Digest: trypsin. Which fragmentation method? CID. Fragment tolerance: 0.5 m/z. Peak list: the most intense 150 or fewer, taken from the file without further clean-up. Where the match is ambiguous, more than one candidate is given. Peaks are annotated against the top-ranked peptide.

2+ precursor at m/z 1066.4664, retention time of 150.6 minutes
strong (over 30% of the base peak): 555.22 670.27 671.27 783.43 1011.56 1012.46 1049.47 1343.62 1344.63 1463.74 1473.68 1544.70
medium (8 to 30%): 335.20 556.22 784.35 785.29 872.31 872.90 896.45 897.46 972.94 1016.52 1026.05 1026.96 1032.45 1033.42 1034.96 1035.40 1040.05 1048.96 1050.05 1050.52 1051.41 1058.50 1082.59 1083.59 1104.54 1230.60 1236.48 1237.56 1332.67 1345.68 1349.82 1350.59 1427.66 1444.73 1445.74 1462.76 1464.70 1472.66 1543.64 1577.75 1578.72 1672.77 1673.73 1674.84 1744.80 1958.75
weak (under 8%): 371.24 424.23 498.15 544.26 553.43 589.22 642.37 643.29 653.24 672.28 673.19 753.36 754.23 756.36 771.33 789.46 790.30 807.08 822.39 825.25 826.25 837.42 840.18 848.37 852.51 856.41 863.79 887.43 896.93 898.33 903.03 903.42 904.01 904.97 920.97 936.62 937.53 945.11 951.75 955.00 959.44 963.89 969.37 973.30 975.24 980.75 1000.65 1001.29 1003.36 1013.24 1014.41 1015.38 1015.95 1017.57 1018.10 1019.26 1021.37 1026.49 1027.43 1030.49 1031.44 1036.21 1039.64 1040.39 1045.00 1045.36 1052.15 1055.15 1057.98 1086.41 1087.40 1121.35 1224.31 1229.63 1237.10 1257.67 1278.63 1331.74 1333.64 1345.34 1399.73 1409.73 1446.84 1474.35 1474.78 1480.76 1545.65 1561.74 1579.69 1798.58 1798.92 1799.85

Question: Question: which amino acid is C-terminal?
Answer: Arginine, symbol R.

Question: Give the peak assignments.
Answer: 335.20 [y2 +C[Carbamidomethyl]R], 555.22 [y4 +GY], 670.27 [y5 +D], 783.43 [y6 +I], 896.45 [y7 +L], 1011.56 [y8 +D], 1082.59 [y9 +A], 1229.63 [y10 +M[Oxidation]], 1343.62 [y11 +N], 1472.66 [y12 +E], 1543.64 [y13 +A], 1672.77 [y14 +E], 1015.95 [y18²⁺], 789.46 [b8], 903.42 [b9 +N], 1050.52 [b10 +M[Oxidation]], 1236.48 [b12 +AD], 1462.76 [b14 +LI], 1577.75 [b15 +D], 653.24 [y5-NH3], 371.24 [b4-H2O], 642.37 [b7-H2O], 771.33 [b8-H2O], 1032.45 [b10-H2O], 1104.54 [b11-NH3], 1332.67 [b13-NH3], 1444.73 [b14-H2O], 1445.74 [b14-NH3], 556.22 [y4 M+1], 784.35 [y6 M+1], 1051.41 [b10 M+1], 1333.64 [b13-NH3 M+1], 1446.84 [b14-NH3 M+1]

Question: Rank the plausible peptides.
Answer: TSSLAEAENM[Oxidation]ADLIDGYC[Carbamidomethyl]R [0.99]

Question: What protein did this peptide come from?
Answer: Protein-tyrosine kinase 2-beta (PTK2B, Q14289), residues 335 to 353.

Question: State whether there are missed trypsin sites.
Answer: Missed cleavages: none.

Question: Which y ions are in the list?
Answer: y2, y4, y5, y6, y7, y8, y9, y10, y11, y12, y13, y14 and y18.

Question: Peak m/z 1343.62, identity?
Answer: You are looking at y11 at m/z 1343.62, which corresponds to the last 11 residues (NMADLIDGYCR), charge 1+.